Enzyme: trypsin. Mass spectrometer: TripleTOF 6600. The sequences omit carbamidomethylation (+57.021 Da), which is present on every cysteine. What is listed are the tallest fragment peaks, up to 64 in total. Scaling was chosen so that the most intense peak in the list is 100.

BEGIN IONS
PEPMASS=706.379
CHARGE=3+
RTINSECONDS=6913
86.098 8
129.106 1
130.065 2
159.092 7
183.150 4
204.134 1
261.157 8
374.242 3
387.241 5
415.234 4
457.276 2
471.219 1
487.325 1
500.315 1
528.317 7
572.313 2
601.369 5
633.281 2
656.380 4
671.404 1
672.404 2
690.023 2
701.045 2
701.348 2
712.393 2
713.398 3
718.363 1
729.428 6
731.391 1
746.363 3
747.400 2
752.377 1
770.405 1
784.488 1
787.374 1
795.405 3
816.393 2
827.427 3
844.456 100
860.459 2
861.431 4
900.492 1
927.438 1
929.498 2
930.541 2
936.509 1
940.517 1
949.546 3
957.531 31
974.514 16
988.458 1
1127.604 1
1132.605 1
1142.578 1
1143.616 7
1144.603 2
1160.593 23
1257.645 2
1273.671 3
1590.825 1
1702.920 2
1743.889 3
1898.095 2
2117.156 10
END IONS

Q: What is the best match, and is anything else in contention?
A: FGPIIGAGFNWLDQNILGGK - 0.99

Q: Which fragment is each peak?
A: y8 = 844.456, y9 = 957.531, b11 = 1160.593, b10 = 974.514, y3 = 261.157, immonium L/I = 86.098, immonium W = 159.092, y10 = 1143.616, b5 = 528.317, y7 = 729.428, a4 = 387.241, y6 = 601.369, b7 = 656.380, b4 = 415.234, b16 = 1743.889, y4 = 374.242, b8 = 713.398, y8-NH3 = 827.427, y15²⁺ = 795.405, b12 = 1273.671, y11 = 1257.645, b9 = 860.459, y10²⁺ = 572.313, y16 = 1702.920, y7-NH3 = 712.393, b11-H2O = 1142.578, y9-NH3 = 940.517, int LDQN = 471.219, y5 = 487.325, y2 = 204.134, y13²⁺ = 731.391

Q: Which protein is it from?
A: Electron transfer flavoprotein-ubiquinone oxidoreductase (DL347_31550, A0A7Z6MQF5), residues 400 to 419.

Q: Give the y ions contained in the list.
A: y2, y3, y4, y5, y6, y7, y8, y9, y10, y11, y13, y15 and y16.

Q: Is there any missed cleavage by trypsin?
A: No, none.